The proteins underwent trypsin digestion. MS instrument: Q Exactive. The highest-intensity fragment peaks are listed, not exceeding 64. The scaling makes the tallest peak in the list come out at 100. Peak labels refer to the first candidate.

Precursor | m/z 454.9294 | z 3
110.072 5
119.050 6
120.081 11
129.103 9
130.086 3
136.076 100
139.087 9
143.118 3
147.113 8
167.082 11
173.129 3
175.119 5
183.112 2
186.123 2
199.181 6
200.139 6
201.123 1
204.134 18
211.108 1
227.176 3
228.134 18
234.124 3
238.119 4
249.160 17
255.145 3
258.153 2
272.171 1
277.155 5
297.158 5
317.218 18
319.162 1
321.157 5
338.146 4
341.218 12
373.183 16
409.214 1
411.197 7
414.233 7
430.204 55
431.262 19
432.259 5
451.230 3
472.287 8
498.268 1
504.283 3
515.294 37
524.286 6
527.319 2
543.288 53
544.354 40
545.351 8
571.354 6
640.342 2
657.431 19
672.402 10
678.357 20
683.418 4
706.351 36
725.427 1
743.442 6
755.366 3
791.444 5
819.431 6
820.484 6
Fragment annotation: 129.103 y1-H2O+, 130.086 y1-NH3+, 136.076 imm Y, 147.113 y1+, 186.123 y2-H2O+, 199.181 internal II-CO, 200.139 internal IN-CO, 204.134 y2+, 227.176 internal II, 228.134 internal IN, 249.160 internal IY-CO, 258.153 b2+, 277.155 internal IY, 317.218 y3+, 341.218 internal IIN, 373.183 b3+, 414.233 y4-NH3+, 430.204 b4+, 431.262 y4+, 504.283 internal YIIN, 515.294 a5+, 527.319 y5-NH3+, 543.288 b5+, 657.431 y6+, 678.357 a6+, 706.351 b6+, 791.444 a7+, 819.431 b7+, 820.484 y7+
Possible peptides:
* RTDGIYIINLGK	99%
Modified residues: none
Elemental formula: C61H103N17O18
Precursor error: -0.2 ppm
Matched intensity: 73%
Bond coverage: 10 of 11
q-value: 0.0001
Measured neutral mass: 1361.766 Da